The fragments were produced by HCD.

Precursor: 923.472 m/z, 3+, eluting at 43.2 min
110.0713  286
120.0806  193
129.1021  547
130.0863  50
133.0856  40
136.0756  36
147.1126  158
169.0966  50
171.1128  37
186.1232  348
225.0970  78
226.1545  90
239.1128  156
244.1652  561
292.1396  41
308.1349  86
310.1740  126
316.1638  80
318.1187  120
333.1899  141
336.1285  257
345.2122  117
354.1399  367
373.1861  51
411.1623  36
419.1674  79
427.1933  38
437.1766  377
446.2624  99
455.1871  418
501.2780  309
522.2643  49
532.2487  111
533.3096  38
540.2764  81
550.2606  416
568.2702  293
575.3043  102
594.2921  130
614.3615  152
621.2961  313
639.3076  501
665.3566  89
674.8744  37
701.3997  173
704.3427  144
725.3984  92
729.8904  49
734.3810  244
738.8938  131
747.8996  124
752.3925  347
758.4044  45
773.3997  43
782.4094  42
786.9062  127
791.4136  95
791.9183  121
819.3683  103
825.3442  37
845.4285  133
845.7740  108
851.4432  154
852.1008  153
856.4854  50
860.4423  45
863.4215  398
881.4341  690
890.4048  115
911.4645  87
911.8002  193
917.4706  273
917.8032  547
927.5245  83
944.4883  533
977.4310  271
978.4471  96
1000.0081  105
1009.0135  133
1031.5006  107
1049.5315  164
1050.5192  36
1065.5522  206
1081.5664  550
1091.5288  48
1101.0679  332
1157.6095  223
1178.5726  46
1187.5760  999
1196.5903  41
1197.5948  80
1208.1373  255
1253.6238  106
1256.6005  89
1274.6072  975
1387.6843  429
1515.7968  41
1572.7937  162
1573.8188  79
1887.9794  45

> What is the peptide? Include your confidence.
ESHTLALEPAFGKISPLSADEETTPK (0.99)

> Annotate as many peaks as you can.
- 1187.5760: y11
- 1274.6072: y12
- 881.4341: b8
- 244.1652: y2
- 917.8032: parent-NH3^3
- 129.1021: y1-H2O
- 944.4883: y18^2
- 639.3076: b6
- 1387.6843: y13
- 455.1871: b4
- 550.2606: b5-H2O
- 863.4215: b8-H2O
- 437.1766: b4-H2O
- 354.1399: b3
- 186.1232: internal-GK
- 752.3925: b7
- 1101.0679: y21^2
- 621.2961: b6-H2O
- 501.2780: internal-PAFGK
- 568.2702: b5
- 110.0713: immonium H
- 917.4706: parent-H2O^3
- 977.4310: y9
- 336.1285: b3-H2O
- 1208.1373: y23^2
- 734.3810: b7-H2O
- 1157.6095: y22^2
- 1065.5522: y20^2
- 120.0806: immonium F
- 1049.5315: b10
- 1572.7937: y15
- 147.1126: y1
- 239.1128: internal-HT
- 851.4432: y16-H2O^2
- 614.3615: internal-PAFGKI
- 704.3427: y6
- 333.1899: internal-FGK
- 1009.0135: y19^2
- 738.8938: b14-H2O^2
- 594.2921: y11^2
- 786.9062: y15^2
- 747.8996: b14^2
- 791.9183: b15^2 M+1
- 345.2122: y3
- 890.4048: y8
- 1031.5006: b10-H2O
- 1253.6238: b12
- 1000.0081: y19-H2O^2
- 819.3683: y7
- 575.3043: y5
- 446.2624: y4
- 791.4136: b15^2
- 226.1545: y2-H2O
- 1256.6005: y12-H2O
- 540.2764: a5
- 316.1638: internal-PAF
- 225.0970: internal-SH
- 373.1861: internal-PAFG
- 130.0863: y1-NH3
- 169.0966: internal-PA
- 1178.5726: b11-H2O
- 1887.9794: y18
- 758.4044: y14^2
- 860.4423: y16^2
- 782.4094: b15-H2O^2
- 1196.5903: b11
- 1515.7968: y14
- 427.1933: a4